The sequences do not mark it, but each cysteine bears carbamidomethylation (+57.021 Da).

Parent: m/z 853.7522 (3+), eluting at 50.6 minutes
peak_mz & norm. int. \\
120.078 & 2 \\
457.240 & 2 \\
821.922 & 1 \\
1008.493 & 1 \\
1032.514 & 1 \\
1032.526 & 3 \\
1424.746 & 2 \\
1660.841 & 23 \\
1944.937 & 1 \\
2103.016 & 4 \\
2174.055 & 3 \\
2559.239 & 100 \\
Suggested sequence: AVSQASALQNELEGEPEETKEATK
Match confidence: 0.60
Lower-ranked matches: something unlisted [0.40]
Measured neutral mass: 2558.235 Da
Interpreted peaks:
y9: 1032.53
y17: 1944.94
y18++: 1008.49
y19: 2103.02
y20: 2174.06
b5: 457.24
p: 2559.24

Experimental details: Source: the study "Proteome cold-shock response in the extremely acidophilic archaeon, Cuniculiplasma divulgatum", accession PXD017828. The analysed material came from Cuniculiplasma divulgatum. Conditions of this sample: strain: S5 (JCM 30642T); material: cells; medium: modified DSMZ medium 88. The proteins were cleaved with trypsin.